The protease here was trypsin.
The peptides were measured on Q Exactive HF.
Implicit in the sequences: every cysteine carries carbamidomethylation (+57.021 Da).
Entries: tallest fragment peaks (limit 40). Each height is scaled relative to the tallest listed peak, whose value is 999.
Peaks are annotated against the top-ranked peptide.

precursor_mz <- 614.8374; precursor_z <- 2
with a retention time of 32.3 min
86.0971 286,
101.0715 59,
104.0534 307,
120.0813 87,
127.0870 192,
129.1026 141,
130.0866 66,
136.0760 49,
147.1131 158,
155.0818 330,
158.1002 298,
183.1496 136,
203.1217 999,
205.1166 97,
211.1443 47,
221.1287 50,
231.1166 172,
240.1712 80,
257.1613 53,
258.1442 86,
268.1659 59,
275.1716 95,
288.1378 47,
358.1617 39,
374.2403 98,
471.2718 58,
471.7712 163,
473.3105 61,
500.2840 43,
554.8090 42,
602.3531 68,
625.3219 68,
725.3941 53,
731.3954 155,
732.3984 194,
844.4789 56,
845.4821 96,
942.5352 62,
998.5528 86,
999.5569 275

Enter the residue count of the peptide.
It has 11 residues.

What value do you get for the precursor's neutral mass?
1227.660 Da; that is (m/z − 1.00728) times 2.

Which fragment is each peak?
147.1131: y1 +K, 275.1716: y2 +Q, 374.2403: y3 +V, 473.3105: y4 +V, 602.3531: y5 +E, 731.3954: y6 +E, 844.4789: y7 +I, 471.2718: y8++ +P, 998.5528: y9 +G, 231.1166: b2 +MV, 288.1378: b3 +G, 129.1026: y1-H2O, 130.0866: y1-NH3, 257.1613: y2-H2O, 258.1442: y2-NH3, 203.1217: a2, 127.0870: int. GP-CO, 155.0818: int. GP, 183.1496: int. PI-CO, 211.1443: int. PI, 268.1659: int. GPI, 358.1617: int. EEV, 86.0971: L/I immonium, 101.0715: Q immonium, 104.0534: M immonium

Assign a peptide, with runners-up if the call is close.
MVGPIEEVVQK
Reliability: 99%

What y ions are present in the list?
y1, y2, y3, y4, y5, y6, y7, y8 and y9.

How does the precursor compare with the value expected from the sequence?
A theoretical m/z of 614.8339 puts the error at +5.6 ppm.